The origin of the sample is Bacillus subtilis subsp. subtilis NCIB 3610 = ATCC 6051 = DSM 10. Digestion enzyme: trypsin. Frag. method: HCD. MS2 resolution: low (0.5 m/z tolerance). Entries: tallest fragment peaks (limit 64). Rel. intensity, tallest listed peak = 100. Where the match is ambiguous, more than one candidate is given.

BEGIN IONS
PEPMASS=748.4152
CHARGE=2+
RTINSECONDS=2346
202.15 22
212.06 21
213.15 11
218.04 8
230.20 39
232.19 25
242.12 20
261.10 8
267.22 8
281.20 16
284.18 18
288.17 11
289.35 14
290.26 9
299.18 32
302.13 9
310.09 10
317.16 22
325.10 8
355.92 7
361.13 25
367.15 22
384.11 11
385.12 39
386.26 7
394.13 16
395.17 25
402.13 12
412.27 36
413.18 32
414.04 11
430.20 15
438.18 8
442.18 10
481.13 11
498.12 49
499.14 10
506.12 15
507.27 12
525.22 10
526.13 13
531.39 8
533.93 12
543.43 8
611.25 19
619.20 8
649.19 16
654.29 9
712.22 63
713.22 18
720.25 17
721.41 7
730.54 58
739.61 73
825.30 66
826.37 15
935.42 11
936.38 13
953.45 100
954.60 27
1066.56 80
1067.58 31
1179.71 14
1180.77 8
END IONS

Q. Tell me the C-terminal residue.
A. The residue is arginine (R).

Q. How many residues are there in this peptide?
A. It has 13 residues.

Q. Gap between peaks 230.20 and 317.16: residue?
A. Taking the difference yields 86.96, in agreement with serine (S), residue mass 87.03.

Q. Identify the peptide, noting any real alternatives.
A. QTSIIQLTIHEGR
Chance of being right: 0.99

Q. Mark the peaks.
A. a2 202.15 | b2-H2O 212.06 | b2 230.20 | y2 232.19 | b3-H2O 299.18 | b3 317.16 | y3 361.13 | a4 402.13 | b4-H2O 412.27 | b4 430.20 | y4-NH3 481.13 | y4 498.12 | y4 isotope 499.14 | b5-H2O 525.22 | b5-NH3 526.13 | y9^2+ 533.93 | b5 543.43 | y5 611.25 | b6-NH3 654.29 | y6 712.22 | y6 isotope 713.22 | precursor-H2O^2+ 739.61 | y7 825.30 | y7 isotope 826.37 | y8-H2O 935.42 | y8-NH3 936.38 | y8 953.45 | y8 isotope 954.60 | y9 1066.56 | y9 isotope 1067.58 | y10 1179.71 | y10 isotope 1180.77

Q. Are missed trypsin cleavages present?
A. There are none.